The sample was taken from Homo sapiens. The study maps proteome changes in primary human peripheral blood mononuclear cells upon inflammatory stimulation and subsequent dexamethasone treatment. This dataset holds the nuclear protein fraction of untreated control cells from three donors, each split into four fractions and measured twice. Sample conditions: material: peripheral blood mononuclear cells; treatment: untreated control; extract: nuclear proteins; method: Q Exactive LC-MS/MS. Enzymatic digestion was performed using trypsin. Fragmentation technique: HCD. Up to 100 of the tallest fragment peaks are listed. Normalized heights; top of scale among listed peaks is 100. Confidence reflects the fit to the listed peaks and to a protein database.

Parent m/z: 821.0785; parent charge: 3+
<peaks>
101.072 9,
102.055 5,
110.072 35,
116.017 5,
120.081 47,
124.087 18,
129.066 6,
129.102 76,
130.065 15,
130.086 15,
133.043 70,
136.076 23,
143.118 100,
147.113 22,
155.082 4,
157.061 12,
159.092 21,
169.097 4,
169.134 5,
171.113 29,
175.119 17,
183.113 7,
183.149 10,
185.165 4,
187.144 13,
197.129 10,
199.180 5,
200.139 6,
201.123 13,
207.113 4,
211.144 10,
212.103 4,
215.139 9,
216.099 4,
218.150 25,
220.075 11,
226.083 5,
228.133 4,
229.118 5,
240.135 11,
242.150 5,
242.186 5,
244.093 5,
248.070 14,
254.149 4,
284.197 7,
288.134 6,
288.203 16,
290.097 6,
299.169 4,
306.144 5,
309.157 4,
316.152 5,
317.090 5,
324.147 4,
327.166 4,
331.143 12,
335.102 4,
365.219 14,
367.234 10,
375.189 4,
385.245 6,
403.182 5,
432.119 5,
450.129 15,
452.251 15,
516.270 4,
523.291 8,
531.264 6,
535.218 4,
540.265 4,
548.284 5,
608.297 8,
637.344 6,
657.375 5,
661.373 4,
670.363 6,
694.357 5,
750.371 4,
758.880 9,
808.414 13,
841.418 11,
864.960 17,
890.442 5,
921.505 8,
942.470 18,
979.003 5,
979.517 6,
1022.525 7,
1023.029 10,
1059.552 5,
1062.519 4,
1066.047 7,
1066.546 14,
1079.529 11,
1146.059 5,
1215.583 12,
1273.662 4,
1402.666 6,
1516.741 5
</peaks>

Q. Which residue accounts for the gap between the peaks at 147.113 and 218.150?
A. For a gap of 71.037, the match is alanine (A), with residue mass 71.037.

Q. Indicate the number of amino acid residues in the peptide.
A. Residue count: 22.

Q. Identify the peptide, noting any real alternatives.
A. GIC[+57.0215]SSDILVQDRVQGYFASFAK
Confidence in the match: 99%
Competing matches: none

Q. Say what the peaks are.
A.
y1 147.11
y2 218.15
y3 365.22
y3++ 183.11
y4 452.25
y5 523.29
y6 670.36
y8 890.44
y11 1273.66
y11++ 637.34
y13 1516.74
y13++ 758.88
y14++ 808.41
y15++ 864.96
y16++ 921.51
y17++ 979.00
y18++ 1022.53
y19++ 1066.05
y20++ 1146.06
b2 171.11
b3 331.14
y1-H2O 129.10
y1-NH3 130.09
y2-H2O 200.14
y2-NH3 201.12
y6-NH3++ 327.17
y13-NH3++ 750.37
a2 143.12
int FAS-H2O 288.13
int SSD 290.10
int FAS 306.14
int SDI 316.15
int C[+57.0215]SS-H2O 317.09
int C[+57.0215]SS 335.10
int SSDI 403.18
int C[+57.0215]SSD 450.13
imm Q 101.07
imm F 120.08
imm C(cam) 133.04
imm Y 136.08
y18++ M+1 1023.03
y19++ M+1 1066.55

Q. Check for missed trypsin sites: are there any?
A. n = 1; after R12.